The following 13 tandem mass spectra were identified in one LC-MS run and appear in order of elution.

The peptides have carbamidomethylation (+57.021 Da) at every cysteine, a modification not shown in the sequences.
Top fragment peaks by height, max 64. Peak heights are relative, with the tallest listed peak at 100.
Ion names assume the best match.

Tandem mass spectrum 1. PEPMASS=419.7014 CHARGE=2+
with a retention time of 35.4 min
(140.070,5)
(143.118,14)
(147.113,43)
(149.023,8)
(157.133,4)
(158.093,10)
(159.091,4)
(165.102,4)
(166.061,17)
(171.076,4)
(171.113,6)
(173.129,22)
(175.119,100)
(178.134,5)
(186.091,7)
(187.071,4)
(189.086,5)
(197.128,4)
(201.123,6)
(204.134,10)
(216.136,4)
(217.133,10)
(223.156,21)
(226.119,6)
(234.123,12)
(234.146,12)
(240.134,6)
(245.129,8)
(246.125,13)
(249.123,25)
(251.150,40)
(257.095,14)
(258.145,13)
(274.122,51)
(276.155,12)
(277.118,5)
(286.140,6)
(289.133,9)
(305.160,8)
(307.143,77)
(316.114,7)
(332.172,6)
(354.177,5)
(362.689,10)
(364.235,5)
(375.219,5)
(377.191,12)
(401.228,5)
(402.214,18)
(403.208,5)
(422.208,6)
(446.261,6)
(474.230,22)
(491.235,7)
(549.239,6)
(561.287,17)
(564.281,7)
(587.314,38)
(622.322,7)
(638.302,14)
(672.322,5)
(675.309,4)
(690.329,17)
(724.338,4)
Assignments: 147.113 y1, 249.123 a2, 258.145 y2-18, 276.155 y2, 277.118 b2, 375.219 y3, 446.261 y4, 561.287 y5, 672.322 y6-18, 690.329 y6
Peptide candidates:
#1 FEDAVEK picked at isotope +1, probable
Mods: none
Measured neutral mass: 837.388 Da (M+1 peak)
Order taken from the database: none

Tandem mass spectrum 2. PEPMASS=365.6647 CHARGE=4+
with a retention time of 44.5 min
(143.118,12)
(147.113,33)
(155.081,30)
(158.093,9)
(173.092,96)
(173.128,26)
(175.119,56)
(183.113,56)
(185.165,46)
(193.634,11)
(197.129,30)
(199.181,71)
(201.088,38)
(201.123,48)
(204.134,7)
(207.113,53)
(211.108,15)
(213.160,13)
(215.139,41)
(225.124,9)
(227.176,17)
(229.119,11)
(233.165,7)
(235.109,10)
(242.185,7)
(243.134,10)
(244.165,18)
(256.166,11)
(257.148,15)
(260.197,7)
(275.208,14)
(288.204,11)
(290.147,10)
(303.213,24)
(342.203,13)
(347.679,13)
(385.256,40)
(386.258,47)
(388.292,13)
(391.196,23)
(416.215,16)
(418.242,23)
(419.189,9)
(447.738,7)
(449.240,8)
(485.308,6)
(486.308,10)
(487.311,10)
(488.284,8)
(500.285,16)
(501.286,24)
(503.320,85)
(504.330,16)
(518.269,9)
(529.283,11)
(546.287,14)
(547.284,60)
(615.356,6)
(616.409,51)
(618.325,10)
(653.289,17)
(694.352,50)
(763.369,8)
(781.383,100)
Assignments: 158.093 y1-17, 175.119 y1, 197.129 b2, 225.124 y3^2, 449.240 y3, 546.287 y4
Peptide candidates:
#1 VPCCFYSPHHR, probable
Mods: only the fixed ones
Protein's organism: Rattus norvegicus
Measured neutral mass: 1458.630 Da
Order taken from the database: V1-P2, C3-S7

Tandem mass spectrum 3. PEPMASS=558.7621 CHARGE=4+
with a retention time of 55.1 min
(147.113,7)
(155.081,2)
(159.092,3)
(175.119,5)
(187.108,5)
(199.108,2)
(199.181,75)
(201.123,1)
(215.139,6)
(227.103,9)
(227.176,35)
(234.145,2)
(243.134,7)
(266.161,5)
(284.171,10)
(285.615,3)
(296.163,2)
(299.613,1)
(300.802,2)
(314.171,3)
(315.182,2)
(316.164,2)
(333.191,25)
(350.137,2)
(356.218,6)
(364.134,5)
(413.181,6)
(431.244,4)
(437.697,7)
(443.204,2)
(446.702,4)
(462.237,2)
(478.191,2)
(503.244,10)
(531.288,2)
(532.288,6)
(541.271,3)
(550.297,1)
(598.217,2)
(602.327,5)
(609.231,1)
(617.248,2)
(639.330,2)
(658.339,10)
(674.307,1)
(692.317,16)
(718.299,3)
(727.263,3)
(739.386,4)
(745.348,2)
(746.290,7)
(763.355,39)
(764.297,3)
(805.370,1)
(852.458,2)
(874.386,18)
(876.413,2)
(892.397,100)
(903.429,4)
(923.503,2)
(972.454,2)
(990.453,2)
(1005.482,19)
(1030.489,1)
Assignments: 175.119 y1, 299.613 b4^2, 364.134 b5^2, 478.191 b7^2, 531.288 y4, 598.217 b4, 602.327 y5, 639.330 y12^2, 727.263 b5, 739.386 y6, 852.458 y7, 923.503 y8
Peptide candidates:
#1 HYCHEVEPGAEALHAQVER, probable
Mods: only the fixed ones
Protein's organism: Rattus norvegicus
Measured neutral mass: 2231.019 Da
Order taken from the database: H1-H4, V6-E7, P8-E11, Q16-E18

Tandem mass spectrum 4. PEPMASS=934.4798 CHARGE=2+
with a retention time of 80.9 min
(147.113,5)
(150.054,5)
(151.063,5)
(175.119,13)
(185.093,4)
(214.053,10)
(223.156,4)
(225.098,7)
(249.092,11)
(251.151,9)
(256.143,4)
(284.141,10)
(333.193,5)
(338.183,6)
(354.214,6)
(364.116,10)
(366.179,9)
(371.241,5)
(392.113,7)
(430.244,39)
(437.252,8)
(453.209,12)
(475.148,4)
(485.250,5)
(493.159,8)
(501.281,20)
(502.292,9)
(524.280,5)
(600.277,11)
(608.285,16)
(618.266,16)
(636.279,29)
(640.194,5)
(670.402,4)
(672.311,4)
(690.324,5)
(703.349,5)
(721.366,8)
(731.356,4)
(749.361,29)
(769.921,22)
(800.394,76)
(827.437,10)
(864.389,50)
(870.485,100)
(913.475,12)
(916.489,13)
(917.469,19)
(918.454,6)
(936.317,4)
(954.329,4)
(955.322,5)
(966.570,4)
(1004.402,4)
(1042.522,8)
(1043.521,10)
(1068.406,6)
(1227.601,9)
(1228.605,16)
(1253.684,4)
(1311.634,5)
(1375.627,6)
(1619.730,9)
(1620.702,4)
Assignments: 175.119 y1, 354.214 y3-17, 371.241 y3, 636.279 b12^2, 749.361 b14^2, 769.921 y14^2, 827.437 y15^2, 966.570 y9, 1253.684 y12
Peptide candidates:
#1 VDDERSEASGPQLLPVR, probable
Mods: none
Protein's organism: Rattus norvegicus
Measured neutral mass: 1866.945 Da
Order taken from the database: V1-D2, E4-R5, S6-A8, S9-Q12, P15-V16
Probably co-isolated: TM[Oxidation]DEM[Oxidation]GQEIPSDAPWK [z=2] - 147.113 y1, 249.092 b2, 333.193 y2, 364.116 b3, 430.244 y3, 493.159 b4, 501.281 y4, 640.194 b5, 800.394 y7, 913.475 y8, 1042.522 y9, 1227.601 y11

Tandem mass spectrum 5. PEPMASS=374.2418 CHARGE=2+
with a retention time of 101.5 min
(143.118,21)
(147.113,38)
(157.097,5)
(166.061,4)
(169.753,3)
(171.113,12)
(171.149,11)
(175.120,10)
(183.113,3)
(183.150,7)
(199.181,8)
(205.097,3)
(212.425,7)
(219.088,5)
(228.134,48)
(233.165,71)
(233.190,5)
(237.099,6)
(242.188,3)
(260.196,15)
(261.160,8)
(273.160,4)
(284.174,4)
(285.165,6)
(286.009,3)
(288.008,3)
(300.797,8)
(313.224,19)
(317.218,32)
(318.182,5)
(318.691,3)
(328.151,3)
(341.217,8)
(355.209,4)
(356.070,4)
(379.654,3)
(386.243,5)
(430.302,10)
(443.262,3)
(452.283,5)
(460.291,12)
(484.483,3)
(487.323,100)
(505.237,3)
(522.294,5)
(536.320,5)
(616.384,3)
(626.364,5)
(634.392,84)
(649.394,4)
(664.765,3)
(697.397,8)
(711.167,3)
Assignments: 143.118 internal-GL-28, 147.113 y1, 171.113 internal-GL, 205.097 internal-FG, 228.134 internal-GLG, 233.165 a2, 242.188 y2-18, 260.196 y2, 261.160 b2, 317.218 y3, 318.182 b3, 341.217 internal-GLGL, 430.302 y4, 487.323 y5, 634.392 y6
Peptide candidates:
#1 LFGLGLK, secure
Mods: none
Protein's organism: Rattus norvegicus
Measured neutral mass: 746.469 Da
Order taken from the database: none

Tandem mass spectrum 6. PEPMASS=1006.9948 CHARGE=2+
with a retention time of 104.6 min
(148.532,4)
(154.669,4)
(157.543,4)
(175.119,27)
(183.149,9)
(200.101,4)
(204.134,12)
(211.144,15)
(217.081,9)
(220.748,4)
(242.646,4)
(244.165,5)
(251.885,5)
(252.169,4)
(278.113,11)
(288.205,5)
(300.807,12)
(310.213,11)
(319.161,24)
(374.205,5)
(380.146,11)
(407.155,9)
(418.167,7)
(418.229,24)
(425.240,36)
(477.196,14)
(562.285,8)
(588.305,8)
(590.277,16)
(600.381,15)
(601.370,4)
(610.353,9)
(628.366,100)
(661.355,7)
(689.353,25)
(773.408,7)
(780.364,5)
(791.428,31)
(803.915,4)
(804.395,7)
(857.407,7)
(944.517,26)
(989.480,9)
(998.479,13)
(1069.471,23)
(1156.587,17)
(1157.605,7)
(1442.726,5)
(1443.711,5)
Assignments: 175.119 y1, 278.113 b2, 288.205 y2, 407.155 b3, 600.381 y5, 803.915 y13^2, 857.407 b6, 944.517 y8, 998.479 prec-17^2, 1069.471 b8, 1156.587 y10, 1442.726 y12-17
Peptide candidates:
#1 NYEFFRPDNTEAQLIR, probable
Mods: none
Protein's organism: Rattus norvegicus
Measured neutral mass: 2011.975 Da
Order taken from the database: N1-Y2, F4-R6, P7-D8, N9-E11, A12-L14

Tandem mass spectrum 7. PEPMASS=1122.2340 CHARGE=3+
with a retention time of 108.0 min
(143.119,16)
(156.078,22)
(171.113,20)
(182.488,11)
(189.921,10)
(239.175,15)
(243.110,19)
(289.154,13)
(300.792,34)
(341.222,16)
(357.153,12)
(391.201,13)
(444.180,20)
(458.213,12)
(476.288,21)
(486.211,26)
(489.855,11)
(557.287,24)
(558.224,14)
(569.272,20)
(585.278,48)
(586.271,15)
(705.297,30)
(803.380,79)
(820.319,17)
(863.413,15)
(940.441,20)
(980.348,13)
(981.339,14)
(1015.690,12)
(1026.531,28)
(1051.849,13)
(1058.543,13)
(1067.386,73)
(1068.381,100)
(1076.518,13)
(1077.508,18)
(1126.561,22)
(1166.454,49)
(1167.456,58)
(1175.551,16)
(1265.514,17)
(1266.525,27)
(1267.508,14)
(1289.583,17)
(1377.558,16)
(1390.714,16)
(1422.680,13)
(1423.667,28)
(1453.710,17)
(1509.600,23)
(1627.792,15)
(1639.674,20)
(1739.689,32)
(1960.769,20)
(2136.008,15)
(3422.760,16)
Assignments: 458.213 a4, 486.211 b4, 557.287 a5, 569.272 y5, 585.278 b5, 803.380 y7, 940.441 y8, 1026.531 b10, 1126.561 y10, 1289.583 y11, 1390.714 y27^2, 1627.792 y14
Peptide candidates:
#1 YQGHVGASLIVGGVDLNGPQLYSVHPHGSYSR, probable
Mods: none
Protein's organism: Rattus norvegicus
Measured neutral mass: 3363.680 Da
Order taken from the database: Y1-H4, G6-I10, V11-G18, P19-L21, S23-V24, P26-H27, G28-R32

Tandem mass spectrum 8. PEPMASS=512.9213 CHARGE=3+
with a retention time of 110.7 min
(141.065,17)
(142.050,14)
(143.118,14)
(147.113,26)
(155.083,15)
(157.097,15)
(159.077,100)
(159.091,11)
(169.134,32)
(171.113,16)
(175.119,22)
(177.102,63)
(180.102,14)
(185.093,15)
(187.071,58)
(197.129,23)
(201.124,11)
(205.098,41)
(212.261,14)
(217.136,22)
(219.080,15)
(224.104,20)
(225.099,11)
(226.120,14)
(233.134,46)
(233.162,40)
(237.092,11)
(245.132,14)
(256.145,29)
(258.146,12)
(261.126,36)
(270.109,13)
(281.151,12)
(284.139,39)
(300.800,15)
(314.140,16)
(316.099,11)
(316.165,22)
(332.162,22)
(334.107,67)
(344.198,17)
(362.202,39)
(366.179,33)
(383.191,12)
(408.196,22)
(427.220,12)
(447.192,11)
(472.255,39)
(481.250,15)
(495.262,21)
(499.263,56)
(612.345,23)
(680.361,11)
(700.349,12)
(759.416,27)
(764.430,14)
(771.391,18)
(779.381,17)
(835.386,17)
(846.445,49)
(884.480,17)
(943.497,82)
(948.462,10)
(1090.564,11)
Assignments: 147.113 y1, 157.097 internal-PS-28, 159.077 a2, 185.093 internal-PS, 187.071 b2, 219.080 internal-AM[Oxidation], 225.099 internal-HS, 233.134 internal-M[Oxidation]L-28, 258.146 y2-17, 261.126 internal-M[Oxidation]L, 270.109 b3-64, 316.099 b3-18, 332.162 internal-AM[Oxidation]L, 334.107 b3, 344.198 y3-18, 362.202 y3, 383.191 b4-64, 408.196 internal-M[Oxidation]LF, 447.192 b4, 472.255 y8^2, 481.250 y4-18, 499.263 y4, 612.345 y5, 759.416 y6, 846.445 y7, 943.497 y8, 1090.564 y9
Peptide candidates:
#1 DAM[Oxidation]LFPSFIHSQK, secure
Mods: oxidation on M3
Protein's organism: Rattus norvegicus
Measured neutral mass: 1535.742 Da
Order taken from the database: D1-A2, S11-Q12

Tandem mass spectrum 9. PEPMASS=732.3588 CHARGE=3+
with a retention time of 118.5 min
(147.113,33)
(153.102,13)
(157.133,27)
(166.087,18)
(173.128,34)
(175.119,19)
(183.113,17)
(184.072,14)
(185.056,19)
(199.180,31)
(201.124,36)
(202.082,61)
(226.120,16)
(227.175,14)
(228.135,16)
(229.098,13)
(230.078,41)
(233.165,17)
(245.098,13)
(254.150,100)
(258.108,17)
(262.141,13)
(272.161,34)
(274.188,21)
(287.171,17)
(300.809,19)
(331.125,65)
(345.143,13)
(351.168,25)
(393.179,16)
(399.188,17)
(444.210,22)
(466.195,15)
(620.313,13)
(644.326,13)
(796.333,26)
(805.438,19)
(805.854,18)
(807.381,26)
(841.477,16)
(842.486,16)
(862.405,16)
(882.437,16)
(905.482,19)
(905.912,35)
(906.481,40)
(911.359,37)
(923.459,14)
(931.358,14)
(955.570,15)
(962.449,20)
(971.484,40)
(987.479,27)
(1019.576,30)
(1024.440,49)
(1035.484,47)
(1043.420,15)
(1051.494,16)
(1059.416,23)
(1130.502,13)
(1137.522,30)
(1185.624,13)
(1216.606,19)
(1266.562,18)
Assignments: 147.113 y1, 254.150 b3-18, 262.141 y2, 272.161 b3, 345.143 internal-SEQ, 393.179 y3, 796.333 y6, 805.854 y13^2, 862.405 y14^2, 905.912 y15^2, 911.359 y7, 962.449 y16^2, 1024.440 y8, 1137.522 y9, 1266.562 y10
Peptide candidates:
#1 GTLLSLSEQELLDCDKMDK, secure
Mods: only the fixed ones
Protein's organism: Rattus norvegicus
Measured neutral mass: 2194.055 Da
Order taken from the database: G1-L3, S7-Q9, C14-K16
Probably co-isolated: SNEILTAIIQGM[Oxidation]R [z=2] - 175.119 y1, 202.082 b2, 331.125 b3, 444.210 b4, 620.313 y5, 905.482 y8

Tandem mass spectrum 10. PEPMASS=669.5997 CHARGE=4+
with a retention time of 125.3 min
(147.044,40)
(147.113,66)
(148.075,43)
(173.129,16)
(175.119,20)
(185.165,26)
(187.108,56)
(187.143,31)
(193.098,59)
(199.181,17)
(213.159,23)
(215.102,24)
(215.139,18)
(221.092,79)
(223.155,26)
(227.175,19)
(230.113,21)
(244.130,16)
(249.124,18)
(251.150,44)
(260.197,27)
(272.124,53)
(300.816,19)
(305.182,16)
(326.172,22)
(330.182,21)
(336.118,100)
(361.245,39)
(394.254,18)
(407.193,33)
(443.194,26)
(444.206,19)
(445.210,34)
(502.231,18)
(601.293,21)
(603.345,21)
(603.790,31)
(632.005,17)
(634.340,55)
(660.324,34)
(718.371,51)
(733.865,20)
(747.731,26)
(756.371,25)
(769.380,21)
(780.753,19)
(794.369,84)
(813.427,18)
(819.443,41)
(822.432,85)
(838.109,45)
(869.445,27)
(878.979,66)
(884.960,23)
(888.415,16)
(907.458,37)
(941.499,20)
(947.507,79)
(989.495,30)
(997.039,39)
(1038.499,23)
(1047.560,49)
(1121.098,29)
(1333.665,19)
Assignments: 147.113 y1, 187.108 internal-DV-28, 187.143 internal-TI-28, 193.098 a2, 215.102 internal-DV, 215.139 internal-TI, 221.092 b2, 223.155 internal-HL-28, 249.124 internal-FT, 251.150 internal-HL, 260.197 y2, 272.124 internal-GDV, 330.182 internal-VVM, 336.118 b3, 361.245 y3, 632.005 y17^3, 634.340 y6, 747.731 y20^3, 780.753 y21^3, 794.369 y7, 813.427 y15-18^2, 819.443 b15^2, 822.432 y15^2, 838.109 y23^3, 878.979 y16^2, 884.960 b16^2, 907.458 y8, 941.499 b17^2, 947.507 y17^2, 997.039 y18^2, 1038.499 y9, 1047.560 y19^2, 1121.098 y20^2
Peptide candidates:
#1 YGDVFTVHLGPRPVVMLCGTDTIK, secure
Mods: only the fixed ones
Measured neutral mass: 2674.370 Da
Order taken from the database: G10-V15, G19-D21

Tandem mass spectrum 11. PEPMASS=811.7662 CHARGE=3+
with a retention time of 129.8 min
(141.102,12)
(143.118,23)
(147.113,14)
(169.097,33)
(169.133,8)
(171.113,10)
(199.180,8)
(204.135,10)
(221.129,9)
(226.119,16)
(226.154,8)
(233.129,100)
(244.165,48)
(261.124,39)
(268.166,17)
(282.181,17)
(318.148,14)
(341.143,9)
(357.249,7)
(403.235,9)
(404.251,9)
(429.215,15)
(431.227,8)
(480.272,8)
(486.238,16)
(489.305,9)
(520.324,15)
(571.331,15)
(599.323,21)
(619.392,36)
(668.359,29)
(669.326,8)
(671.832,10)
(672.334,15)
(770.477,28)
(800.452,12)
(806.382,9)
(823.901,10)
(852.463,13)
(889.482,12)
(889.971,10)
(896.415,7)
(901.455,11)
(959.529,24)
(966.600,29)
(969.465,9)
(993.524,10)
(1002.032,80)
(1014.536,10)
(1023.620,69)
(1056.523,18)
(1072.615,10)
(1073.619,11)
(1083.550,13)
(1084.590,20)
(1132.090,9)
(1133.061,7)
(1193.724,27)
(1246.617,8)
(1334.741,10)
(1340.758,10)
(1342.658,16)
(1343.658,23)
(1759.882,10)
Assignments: 143.118 a2, 147.113 y1, 171.113 b2, 226.154 y2-18, 244.165 y2, 268.166 b3, 357.249 y3, 403.235 a4, 431.227 b4, 486.238 internal-PYPQ, 800.452 y7, 889.482 y16^2, 993.524 y18-17^2, 1002.032 y18^2, 1084.590 y10, 1132.090 y20^2, 1334.741 y12
Peptide candidates:
#1 GLPYPQSLQDHLNGLSELNLPK, probable
Mods: none
Protein's organism: Rattus norvegicus
Measured neutral mass: 2432.277 Da
Order taken from the database: G1-L2, P5-Q6, S7-D10, H11-L12, N13-L15, S16-N19

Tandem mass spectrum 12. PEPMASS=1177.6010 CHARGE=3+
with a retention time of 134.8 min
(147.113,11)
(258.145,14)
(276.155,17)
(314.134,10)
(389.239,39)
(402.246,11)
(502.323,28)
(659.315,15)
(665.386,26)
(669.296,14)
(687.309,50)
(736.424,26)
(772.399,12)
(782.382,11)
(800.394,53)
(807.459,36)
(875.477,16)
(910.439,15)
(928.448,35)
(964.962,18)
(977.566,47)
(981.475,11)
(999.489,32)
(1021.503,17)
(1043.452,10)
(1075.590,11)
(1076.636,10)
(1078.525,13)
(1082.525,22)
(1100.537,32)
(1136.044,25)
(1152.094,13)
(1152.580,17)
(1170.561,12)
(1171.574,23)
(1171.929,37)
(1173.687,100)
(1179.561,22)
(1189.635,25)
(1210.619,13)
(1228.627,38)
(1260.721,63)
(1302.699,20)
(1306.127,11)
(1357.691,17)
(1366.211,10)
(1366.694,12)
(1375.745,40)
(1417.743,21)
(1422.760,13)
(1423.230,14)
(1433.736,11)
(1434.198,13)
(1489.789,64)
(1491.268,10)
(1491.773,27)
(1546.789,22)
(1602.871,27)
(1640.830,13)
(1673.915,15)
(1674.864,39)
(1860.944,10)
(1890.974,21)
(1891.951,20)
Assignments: 147.113 y1, 258.145 y2-18, 276.155 y2, 314.134 internal-PDT, 389.239 y3, 502.323 y4, 659.315 a6, 665.386 y5, 669.296 b6-18, 687.309 b6, 736.424 y6, 772.399 a7, 782.382 b7-18, 800.394 b7, 807.459 y7, 910.439 b8-18, 928.448 b8, 964.962 b18^2, 977.566 y9, 981.475 b9-18, 999.489 b9, 1021.503 b19^2, 1076.636 y10, 1078.525 b20^2, 1082.525 b10-18, 1100.537 b10, 1136.044 b21^2, 1171.929 prec-17^3, 1173.687 y11, 1179.561 b22^2, 1210.619 b11-18, 1228.627 b11, 1260.721 y12, 1306.127 b25^2, 1357.691 y26-17^2, 1366.211 y26^2, 1375.745 y13, 1489.789 y14, 1491.268 y28^2, 1491.773 y28^2+i, 1602.871 y15, 1640.830 b15, 1673.915 y16, 1890.974 y18
Peptide candidates:
#1 ESGYLHIQATKPDTVGCALNDSPVGLAAYILEK, secure
Mods: only the fixed ones
Protein's organism: Rattus norvegicus
Measured neutral mass: 3529.781 Da
Order taken from the database: E1-L5, P12-V15, G16-C17
Probably co-isolated: MGFCSVQEDINSLCLTVVQR [z=2] - 402.246 y3, 875.477 y7, 1075.590 y9, 1189.635 y10, 1417.743 y12, 1546.789 y13, 1860.944 y16

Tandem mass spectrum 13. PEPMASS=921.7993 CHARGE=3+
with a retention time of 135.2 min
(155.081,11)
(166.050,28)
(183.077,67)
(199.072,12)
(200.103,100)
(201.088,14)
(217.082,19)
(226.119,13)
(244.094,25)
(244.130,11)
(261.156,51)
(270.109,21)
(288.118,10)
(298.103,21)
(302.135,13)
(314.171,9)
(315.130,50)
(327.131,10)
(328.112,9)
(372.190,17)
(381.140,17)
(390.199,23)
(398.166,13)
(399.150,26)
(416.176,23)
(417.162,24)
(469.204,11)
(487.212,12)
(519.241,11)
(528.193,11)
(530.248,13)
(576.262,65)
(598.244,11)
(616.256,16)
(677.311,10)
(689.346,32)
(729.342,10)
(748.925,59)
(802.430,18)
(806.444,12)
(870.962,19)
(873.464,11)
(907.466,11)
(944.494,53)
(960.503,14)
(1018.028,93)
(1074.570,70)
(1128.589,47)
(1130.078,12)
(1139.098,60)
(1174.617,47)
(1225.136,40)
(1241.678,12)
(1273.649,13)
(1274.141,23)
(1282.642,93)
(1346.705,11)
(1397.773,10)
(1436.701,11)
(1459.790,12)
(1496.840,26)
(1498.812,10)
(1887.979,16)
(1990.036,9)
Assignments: 183.077 b2-17, 199.072 internal-DT-18, 200.103 b2, 201.088 internal-AE, 217.082 internal-DT, 244.094 internal-QD, 244.130 y2-17, 261.156 y2, 270.109 internal-DTA-18, 288.118 internal-DTA, 298.103 b3-17, 302.135 internal-TAE, 314.171 internal-AEL, 315.130 b3, 372.190 y3-18, 390.199 y3, 398.166 b4-18, 399.150 b4-17, 416.176 b4, 417.162 internal-DTAE, 469.204 b5-18, 487.212 b5, 519.241 y4, 576.262 y5, 598.244 b6-18, 616.256 b6, 689.346 y6, 729.342 b7, 748.925 y14^2, 802.430 y7, 806.444 y15^2, 870.962 y16^2, 873.464 y8, 944.494 y17^2, 960.503 y9, 1018.028 y18^2, 1074.570 y19^2, 1128.589 y11, 1130.078 y20-18^2, 1139.098 y20^2, 1174.617 y21^2, 1225.136 y22^2, 1241.678 y12, 1273.649 y23-18^2, 1274.141 y23-17^2, 1282.642 y23^2, 1397.773 y13, 1496.840 y14, 1887.979 y17
Peptide candidates:
#1 AQDTAELFFEDVRLPASALLGEENK, secure
Mods: none
Protein's organism: Rattus norvegicus
Measured neutral mass: 2762.376 Da
Order taken from the database: A1-Q2, P15-A16, N24-K25

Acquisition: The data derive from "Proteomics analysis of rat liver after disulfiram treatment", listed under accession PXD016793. The sample is from Rattus norvegicus. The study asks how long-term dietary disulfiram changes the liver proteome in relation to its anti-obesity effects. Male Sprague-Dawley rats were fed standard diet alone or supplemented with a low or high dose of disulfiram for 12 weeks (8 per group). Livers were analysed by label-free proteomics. Experimental condition: strain: Sprague-Dawley; material: liver; treatment: disulfiram; dose: 100 mg/kg body weight; medium: standard diet; time: 12 weeks. Cleaved with trypsin. Acquired on Q Exactive with HCD.